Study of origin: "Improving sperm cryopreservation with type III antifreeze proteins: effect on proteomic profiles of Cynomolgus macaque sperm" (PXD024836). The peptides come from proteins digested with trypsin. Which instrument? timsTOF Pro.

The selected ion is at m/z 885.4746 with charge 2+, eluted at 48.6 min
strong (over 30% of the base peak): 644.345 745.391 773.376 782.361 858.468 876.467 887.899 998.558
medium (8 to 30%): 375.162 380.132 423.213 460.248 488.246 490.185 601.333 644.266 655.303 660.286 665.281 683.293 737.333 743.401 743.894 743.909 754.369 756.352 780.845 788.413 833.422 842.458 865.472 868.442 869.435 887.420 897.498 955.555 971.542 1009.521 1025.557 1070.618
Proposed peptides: {"QLTNENVILTPGPAFR": "85%"}
PTMs: none; Chemical formula: C79H128N22O24; Monoisotopic mass: 1768.9472 Da; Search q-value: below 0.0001; Neutral mass: 1768.935 Da; Peptide ends: one end was not made by the enzyme
Identified fragments: 644.345 = y6, 745.391 = y7, 858.468 = y8, 971.542 = y9, 1070.618 = y10, 1025.557 = b9, 683.293 = b6-NH3, 782.361 = b7-NH3, 876.467 = p-H2O^2